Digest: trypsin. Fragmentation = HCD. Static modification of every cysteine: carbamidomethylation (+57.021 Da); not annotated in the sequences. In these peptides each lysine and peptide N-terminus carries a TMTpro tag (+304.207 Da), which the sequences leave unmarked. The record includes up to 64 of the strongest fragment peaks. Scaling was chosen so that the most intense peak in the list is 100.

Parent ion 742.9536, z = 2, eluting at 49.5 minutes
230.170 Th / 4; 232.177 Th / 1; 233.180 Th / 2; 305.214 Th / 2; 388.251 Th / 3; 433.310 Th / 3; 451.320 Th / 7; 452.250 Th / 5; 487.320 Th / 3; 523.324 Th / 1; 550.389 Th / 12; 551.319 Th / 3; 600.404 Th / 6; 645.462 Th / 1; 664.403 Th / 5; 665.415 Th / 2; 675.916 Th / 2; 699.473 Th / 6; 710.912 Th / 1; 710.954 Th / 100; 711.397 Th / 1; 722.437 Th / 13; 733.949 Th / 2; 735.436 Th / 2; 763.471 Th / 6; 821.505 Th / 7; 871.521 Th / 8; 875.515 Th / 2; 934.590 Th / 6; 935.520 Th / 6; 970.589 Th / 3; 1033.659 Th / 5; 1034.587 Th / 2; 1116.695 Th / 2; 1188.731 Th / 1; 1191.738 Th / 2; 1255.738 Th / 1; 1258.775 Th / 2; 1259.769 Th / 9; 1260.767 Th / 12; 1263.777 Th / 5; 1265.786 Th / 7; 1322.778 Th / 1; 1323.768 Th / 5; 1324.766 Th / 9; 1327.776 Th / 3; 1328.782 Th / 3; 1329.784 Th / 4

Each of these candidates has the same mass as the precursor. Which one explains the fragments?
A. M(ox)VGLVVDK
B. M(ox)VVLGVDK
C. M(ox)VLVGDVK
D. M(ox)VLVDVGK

Result: C, M(ox)VLVGDVK. Matching the b and y ions to the spectrum gives 7 for A, 9 for B, 13 for C and 10 for D.

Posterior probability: 99%
Ion assignments:
m/z 305.214: cleaved tag
m/z 433.310: y1-H2O
m/z 451.320: y1
m/z 452.250: b1
m/z 487.320: b2-CH4SO
m/z 523.324: a2
m/z 550.389: y2
m/z 551.319: b2
m/z 600.404: b3-CH4SO
m/z 664.403: b3
m/z 665.415: y3
m/z 699.473: b4-CH4SO
m/z 710.954: parent-CH4SO^2
m/z 722.437: y4
m/z 733.949: parent-H2O^2
m/z 763.471: b4
m/z 821.505: y5
m/z 871.521: b6-CH4SO
m/z 934.590: y6
m/z 935.520: b6
m/z 970.589: b7-CH4SO
m/z 1033.659: y7
m/z 1034.587: b7